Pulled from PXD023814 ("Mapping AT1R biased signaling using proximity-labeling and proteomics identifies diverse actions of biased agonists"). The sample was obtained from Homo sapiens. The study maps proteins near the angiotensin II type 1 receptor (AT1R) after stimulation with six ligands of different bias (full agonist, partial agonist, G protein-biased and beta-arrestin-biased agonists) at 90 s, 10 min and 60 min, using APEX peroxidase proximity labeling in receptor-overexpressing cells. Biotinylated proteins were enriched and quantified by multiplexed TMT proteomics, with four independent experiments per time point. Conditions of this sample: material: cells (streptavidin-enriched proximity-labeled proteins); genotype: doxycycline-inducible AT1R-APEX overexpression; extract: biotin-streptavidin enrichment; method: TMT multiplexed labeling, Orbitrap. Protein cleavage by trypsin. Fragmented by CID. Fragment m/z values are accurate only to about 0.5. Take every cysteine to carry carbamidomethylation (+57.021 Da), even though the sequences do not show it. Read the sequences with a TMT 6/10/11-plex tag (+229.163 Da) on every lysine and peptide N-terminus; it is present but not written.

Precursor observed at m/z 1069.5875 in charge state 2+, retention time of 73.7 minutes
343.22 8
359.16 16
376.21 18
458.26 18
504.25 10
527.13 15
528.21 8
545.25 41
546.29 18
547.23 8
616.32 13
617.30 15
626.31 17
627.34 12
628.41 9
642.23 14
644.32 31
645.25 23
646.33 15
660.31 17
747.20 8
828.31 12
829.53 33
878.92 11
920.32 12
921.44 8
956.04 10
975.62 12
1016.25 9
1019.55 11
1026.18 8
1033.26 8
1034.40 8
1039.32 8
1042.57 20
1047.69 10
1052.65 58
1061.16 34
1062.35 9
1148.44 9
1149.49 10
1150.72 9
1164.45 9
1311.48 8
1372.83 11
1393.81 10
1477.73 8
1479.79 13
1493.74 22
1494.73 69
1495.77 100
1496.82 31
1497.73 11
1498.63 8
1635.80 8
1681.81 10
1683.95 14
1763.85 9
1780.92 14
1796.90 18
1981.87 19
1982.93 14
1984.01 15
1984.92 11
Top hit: EVSVPTFSWEEIQK selected as M+1
Certainty: 85%
Other contenders: ILGEGEFGSVMEGNLK (confidence 10%)
Order not fixed by the main ion series: P5-F7, S8-E11
Peak annotations, taking the likeliest candidate: 359.16 b1, 376.21 y1, 458.26 b2, 504.25 y2, 527.13 b3-H2O, 545.25 b3, 546.29 b3 isotope, 616.32 a4, 617.30 y3, 626.31 b4-H2O, 644.32 b4, 1148.44 y7, 1493.74 y10